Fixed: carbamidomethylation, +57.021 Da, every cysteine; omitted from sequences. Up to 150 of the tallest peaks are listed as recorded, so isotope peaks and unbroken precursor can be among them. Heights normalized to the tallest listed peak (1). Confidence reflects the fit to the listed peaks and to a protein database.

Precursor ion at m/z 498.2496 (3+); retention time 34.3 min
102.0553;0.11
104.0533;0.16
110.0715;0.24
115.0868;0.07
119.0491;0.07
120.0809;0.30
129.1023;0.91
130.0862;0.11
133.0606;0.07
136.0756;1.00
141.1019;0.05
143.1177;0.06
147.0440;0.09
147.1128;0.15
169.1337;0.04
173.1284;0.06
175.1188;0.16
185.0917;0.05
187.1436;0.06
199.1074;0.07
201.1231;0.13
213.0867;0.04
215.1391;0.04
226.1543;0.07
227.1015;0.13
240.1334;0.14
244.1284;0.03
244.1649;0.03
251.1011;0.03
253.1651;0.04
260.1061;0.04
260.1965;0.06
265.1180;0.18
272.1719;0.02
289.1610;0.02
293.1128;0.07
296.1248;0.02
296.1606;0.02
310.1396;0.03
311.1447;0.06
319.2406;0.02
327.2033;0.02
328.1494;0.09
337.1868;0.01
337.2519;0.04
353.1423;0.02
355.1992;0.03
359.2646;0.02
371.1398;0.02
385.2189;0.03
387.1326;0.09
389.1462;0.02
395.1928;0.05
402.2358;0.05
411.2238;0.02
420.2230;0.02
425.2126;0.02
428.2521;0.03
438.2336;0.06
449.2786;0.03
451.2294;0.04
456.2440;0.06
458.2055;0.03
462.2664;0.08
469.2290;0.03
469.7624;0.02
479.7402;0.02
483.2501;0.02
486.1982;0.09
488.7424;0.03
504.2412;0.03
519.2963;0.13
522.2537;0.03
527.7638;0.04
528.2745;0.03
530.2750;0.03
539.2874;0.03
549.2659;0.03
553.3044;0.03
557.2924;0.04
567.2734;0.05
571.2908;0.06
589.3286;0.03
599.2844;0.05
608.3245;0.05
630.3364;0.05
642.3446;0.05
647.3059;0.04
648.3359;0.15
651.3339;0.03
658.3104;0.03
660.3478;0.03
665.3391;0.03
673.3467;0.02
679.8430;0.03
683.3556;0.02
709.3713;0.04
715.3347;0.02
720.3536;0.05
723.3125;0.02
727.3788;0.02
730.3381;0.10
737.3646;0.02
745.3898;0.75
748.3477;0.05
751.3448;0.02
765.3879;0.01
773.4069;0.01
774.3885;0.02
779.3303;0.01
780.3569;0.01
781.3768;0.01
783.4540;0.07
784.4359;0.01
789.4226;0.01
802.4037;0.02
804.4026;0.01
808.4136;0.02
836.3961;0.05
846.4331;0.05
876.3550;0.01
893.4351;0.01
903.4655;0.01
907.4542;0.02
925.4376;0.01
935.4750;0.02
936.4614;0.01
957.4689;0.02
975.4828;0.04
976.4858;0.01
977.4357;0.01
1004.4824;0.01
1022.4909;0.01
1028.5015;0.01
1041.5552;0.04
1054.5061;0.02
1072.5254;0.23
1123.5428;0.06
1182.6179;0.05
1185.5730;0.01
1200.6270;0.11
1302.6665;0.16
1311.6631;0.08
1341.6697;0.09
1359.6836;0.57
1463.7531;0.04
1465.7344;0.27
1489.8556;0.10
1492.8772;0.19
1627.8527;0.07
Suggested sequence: YEKPETPECVLK, probability 0.99
Mods: only the fixed ones
Theoretical neutral mass: 1491.7279 Da
Error: -0.6 ppm
Precursor neutral mass: 1491.727 Da
Residues the ladder does not order: none
Peak labels: y1 = 147.1128 | y2 = 260.1965 | y3 = 359.2646 | y4 = 519.2963 | y5 = 648.3359 | y6 = 745.3898 | y7 = 846.4331 | y8 = 975.4828 | y9 = 1072.5254 | y10 = 1200.6270 | y11++ = 665.3391 | b2 = 293.1128 | b5 = 647.3059 | b6 = 748.3477 | y1-H2O = 129.1023 | y1-NH3 = 130.0862 | y5-H2O = 630.3364 | y6-H2O = 727.3788 | y8-H2O = 957.4689 | y9-H2O++ = 527.7638 | y10-H2O = 1182.6179 | y11-H2O = 1311.6631 | b6-H2O = 730.3381 | a2 = 265.1180 | a6 = 720.3536 | internal PET-H2O = 310.1396 | internal PET = 328.1494 | internal EKP-H2O = 337.1868 | internal EKP = 355.1992 | internal ECV-H2O = 371.1398 | internal PEC = 387.1326 | internal ECV = 389.1462 | internal KPET = 456.2440 | internal PECV = 486.1982 | internal PECVL = 599.2844 | immonium E = 102.0553 | immonium Y = 136.0756 | y8 13C = 976.4858

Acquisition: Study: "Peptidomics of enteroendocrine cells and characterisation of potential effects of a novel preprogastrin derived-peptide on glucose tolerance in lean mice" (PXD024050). Species sampled: Mus musculus. The experiment did not involve protease digestion of the sample. Acquired on Q Exactive.